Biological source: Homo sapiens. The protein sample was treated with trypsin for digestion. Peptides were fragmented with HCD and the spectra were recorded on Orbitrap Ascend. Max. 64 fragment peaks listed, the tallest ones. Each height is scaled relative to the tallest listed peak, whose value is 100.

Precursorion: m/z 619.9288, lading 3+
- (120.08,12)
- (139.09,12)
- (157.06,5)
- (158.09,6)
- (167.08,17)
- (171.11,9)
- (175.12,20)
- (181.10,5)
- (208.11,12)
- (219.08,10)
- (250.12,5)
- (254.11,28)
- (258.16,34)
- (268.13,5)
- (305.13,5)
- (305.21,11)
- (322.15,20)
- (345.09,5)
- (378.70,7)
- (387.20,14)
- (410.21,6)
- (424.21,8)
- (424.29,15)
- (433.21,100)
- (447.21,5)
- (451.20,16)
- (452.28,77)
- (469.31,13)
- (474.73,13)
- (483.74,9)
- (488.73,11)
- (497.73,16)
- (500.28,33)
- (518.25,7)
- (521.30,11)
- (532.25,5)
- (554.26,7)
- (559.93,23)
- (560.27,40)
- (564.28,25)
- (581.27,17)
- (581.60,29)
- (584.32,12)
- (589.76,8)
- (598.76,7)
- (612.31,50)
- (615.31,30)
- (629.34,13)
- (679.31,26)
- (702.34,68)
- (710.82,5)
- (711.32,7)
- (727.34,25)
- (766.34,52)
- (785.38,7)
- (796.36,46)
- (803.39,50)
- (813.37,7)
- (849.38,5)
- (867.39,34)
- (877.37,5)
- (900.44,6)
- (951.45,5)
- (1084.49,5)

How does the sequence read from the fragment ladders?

A neutral mass of 1856.765 Da follows from the precursor at m/z 619.9288 with charge 3+.

The y series goes from the C-terminus, and its starting value is water plus a proton (19.018):
y1 175.12: +156.10 = R
y2 322.15: +147.03 = M(+15.99)
y3 451.20: +129.05 = E
y4 564.28: +113.08 = L/I
y5 679.31: +115.03 = D
y6 766.34: +87.03 = S
y7 867.39: +101.05 = T
MH+ exceeds the last y ion by 990.38, corresponding to a gap (residues unknown)

The b series is read from the N-terminus and starts from a proton (1.007):
b1 452.28: +451.27 = F with the terminal +304.21
b2 612.31: +160.03 = C(+57.02)
b3 727.34: +115.03 = D

Across the two ladders, b 727.34 to the complement of y 867.39: 264.05 = a gap (residues unknown)

Reading, N- to C-terminus: [TMTpro]-FC[Carbamidomethyl]D<gap 264.05>TSDLEM[Oxidation]R (unresolved stretches are given as masses). Each L may be isoleucine.

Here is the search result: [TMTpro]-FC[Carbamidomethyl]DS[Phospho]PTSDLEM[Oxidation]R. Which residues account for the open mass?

264.05: S[Phospho]P, 264.051 by calculation
Its calculated mass is 1856.765 Da, and the precursor gives 1856.765.

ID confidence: near certain, 99%
Fragment annotation: 120.08 is imm. F, 158.09 is y1-NH3+, 175.12 is y1+, 258.16 is y2-CH4SO+, 305.13 is y2-NH3+, 305.21 is cleaved tag, 322.15 is y2+, 387.20 is y3-CH4SO+, 424.29 is a1+, 451.20 is y3+, 452.28 is b1+, 500.28 is y4-CH4SO+, 564.28 is y4+, 584.32 is a2+, 612.31 is b2+, 615.31 is y5-CH4SO+, 679.31 is y5+, 702.34 is y6-CH4SO+, 727.34 is b3+, 766.34 is y6+, 796.36 is b4-H3PO4+, 803.39 is y7-CH4SO+, 849.38 is y7-H2O+, 867.39 is y7+, 900.44 is y8-CH4SO+